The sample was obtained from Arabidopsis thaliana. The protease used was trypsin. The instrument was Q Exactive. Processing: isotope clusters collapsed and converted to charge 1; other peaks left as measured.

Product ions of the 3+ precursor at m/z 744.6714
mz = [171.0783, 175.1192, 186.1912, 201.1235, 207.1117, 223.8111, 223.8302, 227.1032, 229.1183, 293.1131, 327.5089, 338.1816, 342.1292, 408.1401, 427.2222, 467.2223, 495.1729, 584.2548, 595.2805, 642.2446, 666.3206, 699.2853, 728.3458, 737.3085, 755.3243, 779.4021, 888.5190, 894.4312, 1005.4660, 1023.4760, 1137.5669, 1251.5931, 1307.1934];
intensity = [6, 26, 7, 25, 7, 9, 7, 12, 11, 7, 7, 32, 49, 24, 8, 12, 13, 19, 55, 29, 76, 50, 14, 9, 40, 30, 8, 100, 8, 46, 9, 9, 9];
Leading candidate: FSYEDIPEDLEDLAQEYR (0.99)
Formula: C99H142N22O37 | Monoisotopic mass: 2230.9906 Da | Bonds covered: 11 of 17 | Stretches of unproven order: F1-D5, P7-E8, D9-L10
What each peak is: 894.43 (y7), 666.32 (y5), 595.28 (y4), 699.29 (int. PEDLED), 342.13 (int. PED), 1023.48 (y8), 755.32 (b6), 338.18 (y2), 779.40 (y6), 642.24 (b5), 175.12 (y1), 201.12 (int. DI-28), 408.14 (int. YED), 584.25 (int. PEDLE), 495.17 (int. SYED), 227.10 (int. PE), 467.22 (y3), 229.12 (int. DI), 1251.59 (y10), 737.31 (b6-18), 1005.47 (y8-18), 207.11 (a2), 293.11 (int. YE)